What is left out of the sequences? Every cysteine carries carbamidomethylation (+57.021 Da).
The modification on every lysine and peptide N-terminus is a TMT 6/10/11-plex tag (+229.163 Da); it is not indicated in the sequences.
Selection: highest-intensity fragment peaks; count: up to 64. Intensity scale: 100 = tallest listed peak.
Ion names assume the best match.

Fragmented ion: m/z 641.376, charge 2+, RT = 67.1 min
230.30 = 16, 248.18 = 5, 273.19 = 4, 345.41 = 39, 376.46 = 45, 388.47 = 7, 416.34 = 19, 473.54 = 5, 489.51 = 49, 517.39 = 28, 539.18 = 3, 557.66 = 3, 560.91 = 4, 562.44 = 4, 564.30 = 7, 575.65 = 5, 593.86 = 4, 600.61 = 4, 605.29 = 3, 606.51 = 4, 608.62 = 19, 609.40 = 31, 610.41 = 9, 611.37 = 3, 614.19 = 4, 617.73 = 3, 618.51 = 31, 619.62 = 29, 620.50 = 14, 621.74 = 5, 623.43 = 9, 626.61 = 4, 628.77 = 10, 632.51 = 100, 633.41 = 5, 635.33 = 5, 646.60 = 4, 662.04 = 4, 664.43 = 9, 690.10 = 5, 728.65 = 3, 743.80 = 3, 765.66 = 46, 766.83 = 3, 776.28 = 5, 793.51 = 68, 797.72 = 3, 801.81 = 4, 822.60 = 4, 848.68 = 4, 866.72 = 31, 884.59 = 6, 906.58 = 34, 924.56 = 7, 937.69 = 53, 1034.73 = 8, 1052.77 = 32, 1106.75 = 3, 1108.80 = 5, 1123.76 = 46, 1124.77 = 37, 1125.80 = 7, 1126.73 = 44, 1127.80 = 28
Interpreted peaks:
376.46 y1
489.51 y2
618.51 y3
765.66 y4
866.72 y5
937.69 y6
345.41 b1
416.34 b2
517.39 b3
664.43 b4
793.51 b5
906.58 b6
848.68 y5-H2O
646.60 b4-H2O
388.47 a2
632.51 p-H2O 2+
766.83 y4 isotope
Ranked matches: {"DATFEIK": "near certain, 99%"}
Modified residues: only the fixed ones; Formula: C53[13C]8H98N10[15N]2O17; Share of listed intensity explained: 55%; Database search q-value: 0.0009; Protein match: Pyruvate dehydrogenase E1 component subunit alpha, somatic form, mitochondrial (Pdha1, P35486); Position in protein: 33-39; Precursor neutral mass: 1280.737 Da

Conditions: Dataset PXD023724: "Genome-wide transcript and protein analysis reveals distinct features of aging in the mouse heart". Taxonomy: Mus musculus. Conditions of this sample: strain: Diversity Outbred; material: heart; mixed in run: 10 mice of ages 6, 12 and 18 months, both sexes. Enzyme: trypsin. Data were collected with CID fragmentation on Orbitrap Fusion. Low-resolution MS/MS; allow 0.5 m/z on fragment masses.